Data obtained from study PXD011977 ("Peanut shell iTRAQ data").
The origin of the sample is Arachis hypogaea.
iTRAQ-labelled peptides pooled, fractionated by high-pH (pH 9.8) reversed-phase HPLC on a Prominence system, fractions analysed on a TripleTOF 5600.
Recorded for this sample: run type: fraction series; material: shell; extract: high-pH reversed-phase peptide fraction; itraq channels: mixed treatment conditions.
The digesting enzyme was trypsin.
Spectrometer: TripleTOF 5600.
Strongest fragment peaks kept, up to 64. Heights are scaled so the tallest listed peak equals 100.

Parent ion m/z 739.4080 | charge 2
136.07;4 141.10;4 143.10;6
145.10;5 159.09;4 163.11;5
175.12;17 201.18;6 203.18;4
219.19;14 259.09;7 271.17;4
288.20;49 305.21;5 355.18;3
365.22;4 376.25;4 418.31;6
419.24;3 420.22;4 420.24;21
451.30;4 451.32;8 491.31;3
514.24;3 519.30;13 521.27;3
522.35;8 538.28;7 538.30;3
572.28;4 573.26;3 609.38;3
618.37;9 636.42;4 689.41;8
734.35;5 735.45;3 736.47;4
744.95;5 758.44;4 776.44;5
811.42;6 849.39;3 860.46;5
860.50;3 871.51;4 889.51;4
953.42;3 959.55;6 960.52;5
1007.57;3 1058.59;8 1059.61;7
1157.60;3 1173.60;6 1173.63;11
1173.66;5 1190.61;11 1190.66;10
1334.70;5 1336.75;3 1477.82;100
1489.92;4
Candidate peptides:
* (+304.21)-DVVASIWDIR (confidence 99%)
Mods: an iTRAQ 8-plex tag on the N-terminus
Molecular formula: C60[13C]7H108N17[15N]O19
Monoisotopic mass: 1476.8243 Da
Share of listed intensity explained: 55%
Backbone bonds with an ion: 8 of 9
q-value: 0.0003
Observed mass: 1476.801 Da
Peak labels:
| m/z | ion |
|---|---|
| 159.09 | W immonium |
| 175.12 | y1 |
| 271.17 | y2-NH3 |
| 288.20 | y2 |
| 420.24 | b1 |
| 491.31 | a2 |
| 519.30 | b2 |
| 572.28 | y4-NH3 |
| 618.37 | b3 |
| 689.41 | b4 |
| 758.44 | b5-H2O |
| 776.44 | b5 |
| 860.46 | y7 |
| 871.51 | b6-H2O |
| 889.51 | b6 |
| 959.55 | y8 |
| 1058.59 | y9 |
| 1190.66 | b8 |
| 1477.82 | precursor |